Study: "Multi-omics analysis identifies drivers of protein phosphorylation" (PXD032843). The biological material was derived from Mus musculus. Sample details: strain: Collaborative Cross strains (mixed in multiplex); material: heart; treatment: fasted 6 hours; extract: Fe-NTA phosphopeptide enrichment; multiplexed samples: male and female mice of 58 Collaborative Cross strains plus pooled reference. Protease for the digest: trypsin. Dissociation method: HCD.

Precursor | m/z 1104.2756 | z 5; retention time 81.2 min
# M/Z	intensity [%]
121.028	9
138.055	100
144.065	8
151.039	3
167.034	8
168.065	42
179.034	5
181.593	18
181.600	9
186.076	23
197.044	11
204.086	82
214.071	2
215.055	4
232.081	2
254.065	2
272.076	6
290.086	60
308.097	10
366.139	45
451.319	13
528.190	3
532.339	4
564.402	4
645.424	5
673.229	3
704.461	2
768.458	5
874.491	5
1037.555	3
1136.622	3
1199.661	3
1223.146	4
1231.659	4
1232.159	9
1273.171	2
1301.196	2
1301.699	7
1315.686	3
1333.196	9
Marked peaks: 451.319 y1 +K[TMTpro], 564.402 y2 +I, 768.458 y4 +GM[Oxidation], 532.339 b2 +[TMTpro]-NL, 645.424 b3 +I, 874.491 b5 +ND, 1037.555 b6 +Y, 1136.622 b7 +V, 704.461 y4-CH4SO, 138.055 HexNAc fragment oxonium, 144.065 HexNAc fragment oxonium, 168.065 HexNAc-2H2O oxonium, 186.076 HexNAc-H2O oxonium, 204.086 HexNAc oxonium, 290.086 NeuGc-H2O oxonium, 308.097 NeuGc oxonium, 366.139 HexHexNAc oxonium, 528.190 Hex2HexNAc oxonium, 1231.659 Y0 2+, 1333.196 Y1 2+, 1232.159 Y0 2+ M+1
Top candidate: [TMTpro]-NLINDYVSN[Glycan:HexNAc5Hex6Fuc1NeuGc3]QTQGM[Oxidation]IK[TMTpro]
Confidence: 90%
Alternative assignments: nothing close
Chemical formula: C209[13C]14H364N32[15N]4O120S; Calculated monoisotopic mass: 5516.3559 Da; Precursor mass error: -2.6 ppm; Share of listed intensity explained: 81%; Bonds covered: 8 of 15; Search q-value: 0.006; Protein's organism: Mus musculus; Residues the ladder does not order: N1-L2, N4-D5, S8-Q12, G13-M14